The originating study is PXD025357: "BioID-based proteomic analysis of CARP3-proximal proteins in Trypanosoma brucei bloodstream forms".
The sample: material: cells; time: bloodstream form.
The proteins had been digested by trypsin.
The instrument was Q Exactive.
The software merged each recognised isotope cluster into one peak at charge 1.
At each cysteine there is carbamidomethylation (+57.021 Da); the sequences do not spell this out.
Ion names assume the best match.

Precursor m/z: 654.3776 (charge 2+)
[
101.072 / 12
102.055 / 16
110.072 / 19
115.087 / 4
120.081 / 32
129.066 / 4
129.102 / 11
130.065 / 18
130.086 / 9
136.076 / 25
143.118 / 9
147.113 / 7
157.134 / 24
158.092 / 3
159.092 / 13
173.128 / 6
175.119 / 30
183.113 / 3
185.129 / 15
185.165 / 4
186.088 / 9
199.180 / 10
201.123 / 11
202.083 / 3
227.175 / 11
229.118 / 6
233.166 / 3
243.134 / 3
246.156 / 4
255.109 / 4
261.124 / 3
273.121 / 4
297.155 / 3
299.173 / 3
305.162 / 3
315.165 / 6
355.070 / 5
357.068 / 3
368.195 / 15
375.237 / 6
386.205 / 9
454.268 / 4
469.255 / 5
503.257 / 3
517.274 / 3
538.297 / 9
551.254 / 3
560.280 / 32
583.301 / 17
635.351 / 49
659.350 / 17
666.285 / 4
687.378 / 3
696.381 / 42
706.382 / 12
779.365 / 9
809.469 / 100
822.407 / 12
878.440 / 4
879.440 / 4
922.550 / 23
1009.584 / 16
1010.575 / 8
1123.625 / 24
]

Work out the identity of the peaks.
y6 (809.469); y5 (696.381); Imm-F (120.081); y1 (175.119); a2 (157.134); y9 (1123.625); y7 (922.550); y4 (583.301); y8 (1009.584); b2 (185.129); b4-H2O (368.195); int. SI (201.123); int. IL (227.175); int. IL-CO (199.180); b4 (386.205); int. AN (186.088); int. SI-CO (173.128); int. NSI (315.165); y3 (469.255); int. ANS-H2O (255.109); int. ANS (273.121); int. NSI-H2O (297.155); int. NS (202.083); y1-NH3 (158.092); int. SI-H2O (183.113); b3 (299.173); y2-NH3 (305.162)

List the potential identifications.
LANSILLNFFR
ID confidence: high, 99%

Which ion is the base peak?
For m/z 809.469, the assignment is y6: the last 6 residues (LLNFFR), charge 1+.

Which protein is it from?
Calponin-homology (CH) domain-containing protein (Tb10.61.1200, Q387Y3), residues 1159 to 1169.

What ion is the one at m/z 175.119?
Peak at m/z 175.119, assigned y1: the last residue (R), charge 1+.

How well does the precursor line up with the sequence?
Calculated m/z: 654.3772; error: +0.7 ppm.